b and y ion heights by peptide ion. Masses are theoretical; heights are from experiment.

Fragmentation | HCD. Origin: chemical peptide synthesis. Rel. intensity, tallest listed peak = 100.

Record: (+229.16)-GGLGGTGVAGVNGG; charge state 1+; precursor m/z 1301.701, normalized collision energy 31
{247.104, 5} y(3),{287.192, 10} b(1),{344.213, 11} b(2),{457.297, 30} b(3),{514.319, 22} b(4),
{571.340, 19} b(5),{672.388, 33} b(6),{729.409, 63} b(7),{828.478, 100} b(8),{899.515, 78} b(9),
{956.536, 75} b(10),{1055.605, 55} b(11),{1169.648, 34} b(12),{1226.669, 7} b(13)

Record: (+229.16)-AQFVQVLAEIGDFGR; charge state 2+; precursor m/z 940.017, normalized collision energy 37
{175.119, 17} y(1),{232.140, 5} y(2),{301.207, 34} b(1),{379.209, 100} y(3),{429.266, 44} b(2),
{494.236, 3} y(4),{551.257, 9} y(5),{576.334, 42} b(3),{664.341, 23} y(6),{675.403, 31} b(4),
{793.384, 5} y(7),{803.461, 47} b(5),{864.421, 14} y(8),{902.530, 33} b(6),{977.505, 20} y(9),
{1015.614, 17} b(7),{1076.573, 14} y(10),{1086.651, 12} b(8),{1204.632, 22} y(11),{1215.693, 15} b(9),
{1303.700, 16} y(12),{1328.778, 3} b(10),{1450.769, 15} y(13),{1500.826, 6} b(12),{1578.828, 10} y(14),
{1704.916, 3} b(14)

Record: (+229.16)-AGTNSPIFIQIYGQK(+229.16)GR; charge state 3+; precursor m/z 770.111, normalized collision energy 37
{120.081, 70} imm F,{175.119, 20} y(1),{232.140, 8} y(2),{301.207, 26} b(1),{358.229, 32} b(2),
{459.276, 17} b(3),{525.817, 3} y(7)^2,{573.319, 54} b(4),{589.846, 7} y(8)^2,{660.351, 100} b(5),
{717.457, 6} y(4),{719.922, 7} y(10)^2,{774.478, 21} y(5),{870.488, 63} b(7),{937.542, 36} y(6),
{1004.562, 5} y(16)^2,{1017.557, 33} b(8),{1050.626, 21} y(7),{1130.641, 11} b(9),{1178.684, 28} y(8),
{1258.699, 5} b(10),{1291.768, 20} y(9),{1438.837, 20} y(10),{1648.974, 11} y(12)

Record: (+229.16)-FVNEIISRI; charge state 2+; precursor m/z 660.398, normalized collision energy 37
{132.102, 5} y(1),{288.203, 9} y(2),{375.235, 11} y(3),{377.239, 50} b(1),{476.307, 27} b(2),
{488.319, 18} y(4),{590.350, 21} b(3),{594.851, 48} b(8)^2,{601.403, 29} y(5),{719.393, 100} b(4),
{730.446, 9} y(6),{832.477, 71} b(5),{844.489, 34} y(7),{943.557, 35} y(8),{945.561, 33} b(6),
{1032.593, 17} b(7)

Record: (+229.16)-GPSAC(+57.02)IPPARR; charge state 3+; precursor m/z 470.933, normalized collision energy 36
{175.119, 44} y(1),{250.159, 11} y(4)^2,{287.192, 6} b(1),{298.685, 53} y(5)^2,{331.220, 1} y(2),
{355.227, 2} y(6)^2,{435.242, 2} y(7)^2,{470.761, 7} y(8)^2,{471.276, 100} b(3),{499.310, 27} y(4),
{542.314, 66} b(4),{562.803, 5} y(10)^2,{596.363, 64} y(5),{618.840, 7} b(10)^2,{702.344, 78} b(5),
{709.447, 3} y(6),{815.428, 14} b(6),{869.477, 2} y(7),{1080.571, 1} b(9)